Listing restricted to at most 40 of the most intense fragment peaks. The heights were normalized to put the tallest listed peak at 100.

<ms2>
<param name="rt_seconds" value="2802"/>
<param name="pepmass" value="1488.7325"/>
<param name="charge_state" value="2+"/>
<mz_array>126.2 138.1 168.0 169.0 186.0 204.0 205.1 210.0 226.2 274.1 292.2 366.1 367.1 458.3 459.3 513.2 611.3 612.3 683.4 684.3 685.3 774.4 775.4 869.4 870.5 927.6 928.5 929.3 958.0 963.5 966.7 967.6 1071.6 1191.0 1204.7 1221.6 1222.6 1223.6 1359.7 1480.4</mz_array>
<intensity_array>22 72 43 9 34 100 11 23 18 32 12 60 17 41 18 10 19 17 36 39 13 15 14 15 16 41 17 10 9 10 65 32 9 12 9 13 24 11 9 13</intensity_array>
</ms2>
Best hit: KPQ[Deamidated]SAVYSTGSNGILLC[Carbamidomethyl]EAEGEPQ[Deamidated]PTIK 0.45 or KPQ[Deamidated]SAVYSTGSN[Deamidated]GILLC[Carbamidomethyl]EAEGEPQPTIK 0.25
Fragment assignments for the leading candidate:
458.3: y4
684.3: y6
870.5: y8
1359.7: y12
226.2: b2
513.2: b5
612.3: b6
775.4: b7
963.5: b9
1221.6: b12
869.4: y16-H2O^2
1204.7: b12-NH3
685.3: y6 M+1

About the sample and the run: The specimen is from Homo sapiens. The study asks whether pregnancy-related proteins in cerebrospinal fluid are associated with preeclampsia. CSF collected at spinal anesthesia from preeclamptic women, normotensive pregnant women and non-pregnant women was compared by label-free proteomics. Conditions of this sample: material: cerebrospinal fluid. Digestion enzyme: trypsin. The peptide ions were fragmented by HCD; the mass spectrometer was Orbitrap Fusion Lumos. Fragment tolerance: 0.5 m/z.